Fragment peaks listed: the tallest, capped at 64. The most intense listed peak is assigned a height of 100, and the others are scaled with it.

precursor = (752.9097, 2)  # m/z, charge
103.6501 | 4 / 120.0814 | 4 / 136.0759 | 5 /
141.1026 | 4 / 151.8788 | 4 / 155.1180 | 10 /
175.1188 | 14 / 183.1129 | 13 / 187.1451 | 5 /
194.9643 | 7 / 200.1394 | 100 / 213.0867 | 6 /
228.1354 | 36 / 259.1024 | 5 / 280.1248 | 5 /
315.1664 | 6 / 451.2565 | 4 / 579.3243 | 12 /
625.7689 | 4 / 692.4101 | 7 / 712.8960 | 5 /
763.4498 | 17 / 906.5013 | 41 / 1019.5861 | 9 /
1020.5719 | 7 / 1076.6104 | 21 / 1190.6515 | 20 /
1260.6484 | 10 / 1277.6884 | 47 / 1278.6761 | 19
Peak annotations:
y1: 175.12
y4: 579.32
y5: 692.41
y6: 763.45
y11: 1277.69
b2: 228.14
y11-NH3: 1260.65
a2: 200.14
Imm-Y: 136.08
Peptide matches: {"NITNGLEAIQYLR": "90%"}
PTMs: none | Elemental formula: C66H109N19O21 | Calculated monoisotopic mass: 1503.8045 Da | Explained intensity: 55% | Bonds covered: 5 of 12 | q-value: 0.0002 | Neutral mass: 1503.805 Da | Order not fixed by the main ion series: N1-I2, T3-E7, Q10-L12

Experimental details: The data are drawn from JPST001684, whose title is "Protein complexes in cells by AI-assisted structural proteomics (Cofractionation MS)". Source organism: Bacillus subtilis subsp. subtilis str. 168. Sample conditions: strain: 168. The enzyme used for digestion was trypsin. The spectra were recorded on Q Exactive.